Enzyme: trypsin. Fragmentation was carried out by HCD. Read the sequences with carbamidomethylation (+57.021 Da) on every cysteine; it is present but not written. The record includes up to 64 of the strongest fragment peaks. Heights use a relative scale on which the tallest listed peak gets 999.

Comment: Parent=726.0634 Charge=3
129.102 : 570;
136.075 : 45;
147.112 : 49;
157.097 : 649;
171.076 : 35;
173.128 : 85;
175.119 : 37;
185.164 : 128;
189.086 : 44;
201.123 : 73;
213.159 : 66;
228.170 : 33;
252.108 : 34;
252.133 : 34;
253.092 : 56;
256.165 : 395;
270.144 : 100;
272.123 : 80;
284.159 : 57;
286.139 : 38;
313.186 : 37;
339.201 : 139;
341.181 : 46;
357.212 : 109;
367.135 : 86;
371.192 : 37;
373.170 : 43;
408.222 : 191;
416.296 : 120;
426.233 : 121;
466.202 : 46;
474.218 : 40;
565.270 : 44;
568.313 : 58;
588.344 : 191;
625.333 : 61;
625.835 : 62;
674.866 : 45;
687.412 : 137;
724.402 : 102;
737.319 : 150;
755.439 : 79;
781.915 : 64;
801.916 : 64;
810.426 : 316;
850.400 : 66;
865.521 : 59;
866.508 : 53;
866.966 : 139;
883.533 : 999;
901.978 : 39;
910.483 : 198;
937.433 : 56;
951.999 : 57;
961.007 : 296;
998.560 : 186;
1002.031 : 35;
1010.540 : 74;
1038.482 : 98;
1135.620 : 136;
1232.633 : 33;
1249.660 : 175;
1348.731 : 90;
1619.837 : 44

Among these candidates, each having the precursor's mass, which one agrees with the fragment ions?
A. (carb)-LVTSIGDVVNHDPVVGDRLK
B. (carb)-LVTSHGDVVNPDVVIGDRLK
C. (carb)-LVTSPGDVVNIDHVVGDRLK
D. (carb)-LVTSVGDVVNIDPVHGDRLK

Candidate A, (carb)-LVTSIGDVVNHDPVVGDRLK. The counts of b and y ions that match are 23 for A, 10 for B, 11 for C and 10 for D.

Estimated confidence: 99%
What each peak is:
883.533: y8
157.097: b1
129.102: a1
256.165: b2
810.426: y15^2
961.007: y18^2
910.483: y17^2
588.344: y5
998.560: y9
1249.660: y11
339.201: b3-H2O
866.966: y16^2
687.412: y6
1135.620: y10
426.233: b4-H2O
416.296: y3
357.212: b3
724.402: y13^2
1348.731: y12
367.135: NHD internal
173.128: VT-CO internal
272.123: GDV internal
1010.540: y19^2
201.123: VT internal
781.915: y14^2
801.916: y15-NH3^2
625.835: y11^2 M+1
625.333: y11^2
865.521: y8-H2O
568.313: y10^2
951.999: y18-H2O^2
253.092: HD internal
866.508: y8-NH3
147.112: y1
466.202: VNHD internal
674.866: y12^2
189.086: TS internal
1619.837: y15
373.170: SIGD internal
901.978: y17-NH3^2
286.139: IGD internal
313.186: VVN internal
371.192: GDVV internal
1002.031: y19-NH3^2
171.076: TS-H2O internal
252.108: NH internal
228.170: a2
1232.633: y11-NH3